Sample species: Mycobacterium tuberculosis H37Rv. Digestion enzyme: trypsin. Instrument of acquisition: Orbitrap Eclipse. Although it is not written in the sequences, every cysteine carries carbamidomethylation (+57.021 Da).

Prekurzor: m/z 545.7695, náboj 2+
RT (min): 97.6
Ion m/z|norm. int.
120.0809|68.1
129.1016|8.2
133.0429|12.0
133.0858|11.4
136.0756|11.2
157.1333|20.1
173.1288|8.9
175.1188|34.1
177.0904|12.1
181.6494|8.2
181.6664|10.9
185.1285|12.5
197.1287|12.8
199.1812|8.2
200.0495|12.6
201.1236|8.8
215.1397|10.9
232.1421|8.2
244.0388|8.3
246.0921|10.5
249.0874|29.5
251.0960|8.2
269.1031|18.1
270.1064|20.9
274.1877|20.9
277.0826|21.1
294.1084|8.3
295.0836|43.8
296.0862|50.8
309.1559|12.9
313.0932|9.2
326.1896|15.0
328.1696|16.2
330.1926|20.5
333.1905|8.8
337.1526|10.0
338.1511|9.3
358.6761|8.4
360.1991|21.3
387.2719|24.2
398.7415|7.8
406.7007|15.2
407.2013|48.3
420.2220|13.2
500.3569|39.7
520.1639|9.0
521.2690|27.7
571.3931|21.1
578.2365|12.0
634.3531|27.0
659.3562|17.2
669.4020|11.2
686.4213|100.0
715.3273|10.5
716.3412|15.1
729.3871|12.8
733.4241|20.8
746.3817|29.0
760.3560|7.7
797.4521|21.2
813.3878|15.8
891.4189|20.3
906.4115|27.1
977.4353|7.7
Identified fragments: 175.1188 [y1], 232.1421 [y2], 360.1991 [y3], 659.3562 [y6], 746.3817 [y7], 906.4115 [y8], 977.4353 [y9], 185.1285 [b2], 157.1333 [a2], 133.0429 [C(cam) immonium]
First choice: LACSLADQGR (good, 90%)
Modified residues: only the fixed ones
Molecular formula: C43H75N15O16S
Source protein: Cobalamin biosynthesis protein CobIJ (cobIJ, P9WGB3)
Location: 308-317
Protein's organism: Mycobacterium tuberculosis